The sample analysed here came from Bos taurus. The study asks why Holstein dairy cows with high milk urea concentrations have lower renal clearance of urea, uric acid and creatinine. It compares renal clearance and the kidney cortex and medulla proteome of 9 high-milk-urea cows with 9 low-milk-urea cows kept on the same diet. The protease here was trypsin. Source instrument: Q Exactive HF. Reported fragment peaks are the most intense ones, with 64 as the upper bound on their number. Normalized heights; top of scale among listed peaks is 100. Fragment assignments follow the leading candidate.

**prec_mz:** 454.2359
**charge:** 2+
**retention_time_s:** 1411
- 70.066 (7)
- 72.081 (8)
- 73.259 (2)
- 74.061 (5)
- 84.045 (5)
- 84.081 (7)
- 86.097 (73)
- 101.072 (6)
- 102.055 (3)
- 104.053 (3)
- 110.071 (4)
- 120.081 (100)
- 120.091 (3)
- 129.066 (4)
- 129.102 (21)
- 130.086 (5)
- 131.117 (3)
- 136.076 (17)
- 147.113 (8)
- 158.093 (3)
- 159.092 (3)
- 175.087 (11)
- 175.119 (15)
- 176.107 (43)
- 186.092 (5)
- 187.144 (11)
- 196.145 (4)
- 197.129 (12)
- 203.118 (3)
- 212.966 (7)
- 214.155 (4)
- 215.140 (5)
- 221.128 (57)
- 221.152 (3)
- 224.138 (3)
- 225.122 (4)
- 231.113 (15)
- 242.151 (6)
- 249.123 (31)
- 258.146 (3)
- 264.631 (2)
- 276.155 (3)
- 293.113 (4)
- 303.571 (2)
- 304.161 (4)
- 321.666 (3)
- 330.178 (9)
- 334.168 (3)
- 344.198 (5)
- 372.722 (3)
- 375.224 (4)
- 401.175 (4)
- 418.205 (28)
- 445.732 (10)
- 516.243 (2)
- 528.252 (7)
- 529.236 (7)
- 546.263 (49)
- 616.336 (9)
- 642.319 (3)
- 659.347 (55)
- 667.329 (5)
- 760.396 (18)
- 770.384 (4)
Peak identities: y1 +R 175.119 | y2 +E 304.161 | y3 +N 418.205 | y4 +Q 546.263 | y5 +I 659.347 | y5^2 330.178 | y6 +T 760.396 | b2 +FT 249.123 | y1-17 158.093 | y3-17 401.175 | y4-18 528.252 | y4-17 529.236 | y4-18^2 264.631 | y5-17 642.319 | y5-17^2 321.666 | b2-18 231.113 | b3-18 344.198 | a2 221.128 | internal-TI-28 187.144 | internal-TI-18 197.129 | internal-IQ-28 214.155 | internal-TI 215.140 | internal-IQ 242.151 | imm T 74.061 | imm E-18 84.045 | imm L/I 86.097 | imm Q 101.072 | imm E 102.055 | imm F 120.081
Assignment: FTIQNER
Posterior probability: 99%
Modified residues: none
Elemental formula: C39H62N12O13
Bonds covered: 6 of 6
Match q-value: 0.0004
Source protein: Phospholipid scramblase 2 (PLSCR2, Q3ZBG9)
Location: 199-205
Organism: Bos taurus
Residues the ladder does not order: none